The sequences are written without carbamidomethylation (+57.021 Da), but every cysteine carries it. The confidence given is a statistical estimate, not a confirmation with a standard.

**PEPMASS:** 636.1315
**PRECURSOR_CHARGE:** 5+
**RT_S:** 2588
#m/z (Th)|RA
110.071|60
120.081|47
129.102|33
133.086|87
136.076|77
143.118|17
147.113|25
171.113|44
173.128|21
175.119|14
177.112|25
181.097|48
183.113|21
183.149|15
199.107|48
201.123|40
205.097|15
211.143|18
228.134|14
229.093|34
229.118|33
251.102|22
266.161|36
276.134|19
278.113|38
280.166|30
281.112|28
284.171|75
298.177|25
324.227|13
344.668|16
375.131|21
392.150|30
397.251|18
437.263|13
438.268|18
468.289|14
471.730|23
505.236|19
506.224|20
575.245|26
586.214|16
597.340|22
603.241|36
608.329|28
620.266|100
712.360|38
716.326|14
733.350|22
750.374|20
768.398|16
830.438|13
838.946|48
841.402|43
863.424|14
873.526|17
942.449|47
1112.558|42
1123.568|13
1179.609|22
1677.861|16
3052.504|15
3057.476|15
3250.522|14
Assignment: LDYNNIPTVVFSHPPIGTVGLTEDEAIHK (99%)
Order taken from the database: L1-D2, Y3-N4, P7-H13, P14-V19, G20-L21
What each peak is: immonium H = 110.071, immonium F = 120.081, y1-H2O = 129.102, immonium Y = 136.076, int. IG-CO = 143.118, y1 = 147.113, int. IG = 171.113, int. PT-H2O = 181.097, int. IP-CO = 183.149, int. PT = 199.107, a2 = 201.123, int. IP = 211.143, int. NI = 228.134, int. NN = 229.093, b2 = 229.118, y2-H2O = 266.161, int. YN = 278.113, int. PTV-H2O = 280.166, y2 = 284.171, int. PTV = 298.177, y3 = 397.251, y4 = 468.289, y8++ = 471.730, int. YNNI = 505.236, b4 = 506.224, y5 = 597.340, b5-NH3 = 603.241, b5 = 620.266, y6 = 712.360, b6-NH3 = 716.326, b6 = 733.350, y16-NH3++ = 830.438, y16++ = 838.946, y7 = 841.402, y8 = 942.449, y10 = 1112.558

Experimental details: Species sampled: Homo sapiens. For these spectra the fragmentation method was HCD.